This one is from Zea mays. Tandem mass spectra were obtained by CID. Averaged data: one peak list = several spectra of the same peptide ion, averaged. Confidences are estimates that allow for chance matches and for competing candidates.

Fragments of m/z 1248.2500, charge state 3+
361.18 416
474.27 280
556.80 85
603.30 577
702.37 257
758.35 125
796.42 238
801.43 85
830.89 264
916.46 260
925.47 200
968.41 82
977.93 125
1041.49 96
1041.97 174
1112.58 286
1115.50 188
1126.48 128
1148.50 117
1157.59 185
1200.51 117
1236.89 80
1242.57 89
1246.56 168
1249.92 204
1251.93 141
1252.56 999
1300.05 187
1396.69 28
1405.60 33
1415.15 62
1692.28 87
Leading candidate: GLLPQTWEDPTSANSEVEGAFGDNDPVDVVEIGER [90%]
Formula: C161H244N42O61 | Calculated mass: 3741.7282 Da | Matched intensity: 50% | Bonds covered: 11 of 34 | Residues whose order the peaks leave open: G1-W7, D9-A13, N14-A20, F21-D25, P26-V27, G33-R35
Fragment annotation: 603.30 -> y5; 361.18 -> y3; 1112.58 -> y10; 474.27 -> y4; 830.89 -> y15++; 916.46 -> y8; 702.37 -> y6; 796.42 -> b7; 925.47 -> b8; 1200.51 -> y23-H2O++; 1242.57 -> parent-NH3+++; 556.80 -> y10++; 801.43 -> y7; 1396.69 -> b13